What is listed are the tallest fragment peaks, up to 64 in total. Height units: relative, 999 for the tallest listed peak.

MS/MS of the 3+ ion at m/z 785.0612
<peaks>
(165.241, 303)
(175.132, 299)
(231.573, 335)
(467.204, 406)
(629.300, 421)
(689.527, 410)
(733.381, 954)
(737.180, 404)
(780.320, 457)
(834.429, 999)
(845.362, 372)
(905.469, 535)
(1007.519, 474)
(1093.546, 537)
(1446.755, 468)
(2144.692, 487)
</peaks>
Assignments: 733.381 = y9; 834.429 = y10 +T; 905.469 = y11 +A; 1093.546 = y13 +ST; 780.320 = b9
Peptide candidates:
1) ASSGSAM(+15.99)ATKPGVVSTATGGATGSGVK (60%)
2) other (40%)
Measured neutral mass: 2352.162 Da

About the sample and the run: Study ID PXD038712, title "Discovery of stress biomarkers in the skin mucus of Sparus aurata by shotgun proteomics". This sample is of Sparus aurata origin. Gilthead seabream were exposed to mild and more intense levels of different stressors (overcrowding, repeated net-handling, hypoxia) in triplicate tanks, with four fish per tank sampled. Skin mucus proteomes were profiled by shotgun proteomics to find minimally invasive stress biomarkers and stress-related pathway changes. Peptides were generated by digestion with trypsin. Which instrument? Q Exactive.